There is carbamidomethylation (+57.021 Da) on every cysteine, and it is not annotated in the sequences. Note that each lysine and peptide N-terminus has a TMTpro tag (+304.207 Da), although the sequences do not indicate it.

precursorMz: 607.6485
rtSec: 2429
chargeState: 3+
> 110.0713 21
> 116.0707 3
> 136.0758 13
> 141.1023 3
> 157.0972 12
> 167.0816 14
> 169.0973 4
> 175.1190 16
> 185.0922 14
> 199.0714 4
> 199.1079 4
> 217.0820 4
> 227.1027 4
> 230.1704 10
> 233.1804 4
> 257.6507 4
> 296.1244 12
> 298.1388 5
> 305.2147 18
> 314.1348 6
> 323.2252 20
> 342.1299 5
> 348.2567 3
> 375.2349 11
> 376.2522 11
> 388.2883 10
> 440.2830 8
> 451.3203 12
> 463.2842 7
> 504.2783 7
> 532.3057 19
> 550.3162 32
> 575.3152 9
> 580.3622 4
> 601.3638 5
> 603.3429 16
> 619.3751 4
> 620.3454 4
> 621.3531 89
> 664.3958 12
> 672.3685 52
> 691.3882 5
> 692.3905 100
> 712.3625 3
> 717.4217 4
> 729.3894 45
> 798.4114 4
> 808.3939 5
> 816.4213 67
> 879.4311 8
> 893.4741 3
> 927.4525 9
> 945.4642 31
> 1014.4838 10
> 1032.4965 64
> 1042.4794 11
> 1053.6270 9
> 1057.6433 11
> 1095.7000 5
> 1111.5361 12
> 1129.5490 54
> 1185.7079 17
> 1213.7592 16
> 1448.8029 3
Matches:
#1 ASSAAPSESGPAESLR (confident)
Modifications: only the fixed ones
Chemical formula: C69[13C]7H126N20[15N]2O29
Calculated mass: 1819.9237 Da
Precursor mass error: +0.0 ppm
Protein: Pantothenate kinase 2 (Pank2, F1LT70)
Location: 54-69
Taxon: Rattus norvegicus
Marked peaks: 175.1190 = y1 | 375.2349 = y3 | 504.2783 = y4 | 575.3152 = y5 | 672.3685 = y6 | 729.3894 = y7 | 816.4213 = y8 | 945.4642 = y9 | 1032.4965 = y10 | 1129.5490 = y11 | 376.2522 = b1 | 463.2842 = b2 | 550.3162 = b3 | 621.3531 = b4 | 692.3905 = b5 | 712.3625 = y7-NH3 | 798.4114 = y8-H2O | 927.4525 = y9-H2O | 1014.4838 = y10-H2O | 1111.5361 = y11-H2O | 532.3057 = b3-H2O | 603.3429 = b4-H2O | 348.2567 = a1 | 664.3958 = a5 | 141.1023 = internal AP-CO | 157.0972 = internal PS-CO | 167.0816 = internal PS-H2O | 169.0973 = internal AP | 185.0922 = internal PS | 199.0714 = internal SE-H2O | 217.0820 = internal SE | 296.1244 = internal PSE-H2O | 298.1388 = internal PAE | 314.1348 = internal PSE | 305.2147 = whole tag

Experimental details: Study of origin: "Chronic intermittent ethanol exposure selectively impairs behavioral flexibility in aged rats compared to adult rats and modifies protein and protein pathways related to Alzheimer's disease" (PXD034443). Sample: Rattus norvegicus. Conditions of this sample: material: hippocampus; time: young adult (8 weeks old at start); tmt mix: ethanol gavage and water gavage rats; fraction: 11. Protease for the digest: trypsin. For these measurements the instrument was Q Exactive HF.